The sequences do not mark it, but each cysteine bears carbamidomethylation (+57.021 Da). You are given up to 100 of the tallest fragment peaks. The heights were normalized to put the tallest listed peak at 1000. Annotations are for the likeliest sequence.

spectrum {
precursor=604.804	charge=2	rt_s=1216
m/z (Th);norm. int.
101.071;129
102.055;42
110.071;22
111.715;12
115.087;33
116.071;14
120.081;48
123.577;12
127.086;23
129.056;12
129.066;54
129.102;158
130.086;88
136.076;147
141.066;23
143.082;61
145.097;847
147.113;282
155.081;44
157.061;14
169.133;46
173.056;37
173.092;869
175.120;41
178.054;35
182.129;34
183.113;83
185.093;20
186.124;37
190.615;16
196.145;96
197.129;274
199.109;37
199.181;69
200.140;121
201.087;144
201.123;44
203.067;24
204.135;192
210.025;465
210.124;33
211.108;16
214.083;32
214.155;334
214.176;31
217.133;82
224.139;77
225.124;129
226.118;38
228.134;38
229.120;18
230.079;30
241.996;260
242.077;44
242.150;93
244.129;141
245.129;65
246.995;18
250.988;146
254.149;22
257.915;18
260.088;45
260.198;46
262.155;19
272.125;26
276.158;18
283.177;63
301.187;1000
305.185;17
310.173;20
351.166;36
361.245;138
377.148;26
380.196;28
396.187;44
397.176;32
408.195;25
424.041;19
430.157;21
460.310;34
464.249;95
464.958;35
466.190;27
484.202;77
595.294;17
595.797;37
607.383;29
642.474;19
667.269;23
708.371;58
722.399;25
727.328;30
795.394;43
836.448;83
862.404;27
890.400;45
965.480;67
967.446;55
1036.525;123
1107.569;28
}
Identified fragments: {"147.113": "y_1 +K", "204.135": "y_2 +G", "301.187": "y_3 +P", "464.249": "y_4 +Y", "708.371": "y_6 +PF", "967.446": "y_9 +GDS", "242.150": "b_2 +QL", "129.102": "y_1-H2O", "130.086": "y_1-NH3", "186.124": "y_2-H2O", "283.177": "y_3-H2O", "224.139": "b_2-H2O", "225.124": "b_2-NH3", "396.187": "b_4-H2O", "397.176": "b_4-NH3", "484.202": "b_5-NH3", "890.400": "b_8-H2O", "101.071": "a_1", "214.155": "a_2", "595.797": "parent-H2O++", "242.077": "int GDS-H2O", "260.088": "int GDS", "408.195": "int PFY", "120.081": "imm. F", "136.076": "imm. Y"}
Interpretation: QLGDSPFYPGK
Reliability: 0.99
Mods: none
Chemical formula: C56H81N13O17
Explained intensity: 37%
Cleavages seen: 6 of 10
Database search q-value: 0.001
Measured neutral mass: 1207.593 Da
Stretches of unproven order: Q1-L2, G3-S5, P6-F7

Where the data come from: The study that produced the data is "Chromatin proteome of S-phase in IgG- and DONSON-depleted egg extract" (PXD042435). In terms of species, the sample is from Xenopus laevis. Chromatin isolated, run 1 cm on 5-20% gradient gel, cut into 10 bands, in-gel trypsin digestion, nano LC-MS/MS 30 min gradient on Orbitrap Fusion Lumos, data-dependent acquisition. Protein digestion was performed with trypsin. The instrument in this experiment was Orbitrap Fusion Lumos.